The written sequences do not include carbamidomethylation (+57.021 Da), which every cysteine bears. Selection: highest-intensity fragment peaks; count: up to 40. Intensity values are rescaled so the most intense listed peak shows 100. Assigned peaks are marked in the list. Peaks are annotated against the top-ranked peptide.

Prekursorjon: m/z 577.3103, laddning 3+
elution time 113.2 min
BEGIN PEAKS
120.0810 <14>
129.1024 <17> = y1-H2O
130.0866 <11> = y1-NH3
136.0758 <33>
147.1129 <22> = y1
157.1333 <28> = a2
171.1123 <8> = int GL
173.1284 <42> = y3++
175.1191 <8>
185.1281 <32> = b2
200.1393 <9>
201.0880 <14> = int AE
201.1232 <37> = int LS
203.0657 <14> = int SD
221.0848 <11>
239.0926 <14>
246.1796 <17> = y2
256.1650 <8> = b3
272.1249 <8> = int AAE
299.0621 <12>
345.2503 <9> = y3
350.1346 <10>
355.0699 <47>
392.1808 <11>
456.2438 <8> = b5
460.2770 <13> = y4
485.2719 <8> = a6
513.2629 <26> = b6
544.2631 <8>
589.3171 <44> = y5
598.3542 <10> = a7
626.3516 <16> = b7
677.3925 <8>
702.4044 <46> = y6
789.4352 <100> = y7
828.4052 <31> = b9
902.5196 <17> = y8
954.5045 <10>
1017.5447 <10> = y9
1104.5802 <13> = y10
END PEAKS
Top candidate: LAAEAGLSDLSLEDVVK
Est. probability: 0.99
Mods: none
Molecular formula: C75H128N18O28
Error: -3.2 ppm
Backbone bonds with an ion: 14 of 16

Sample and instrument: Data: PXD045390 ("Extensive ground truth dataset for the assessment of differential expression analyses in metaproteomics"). The peptides result from digestion with trypsin. The instrument was Orbitrap Exploris 480, and the fragmentation method was HCD.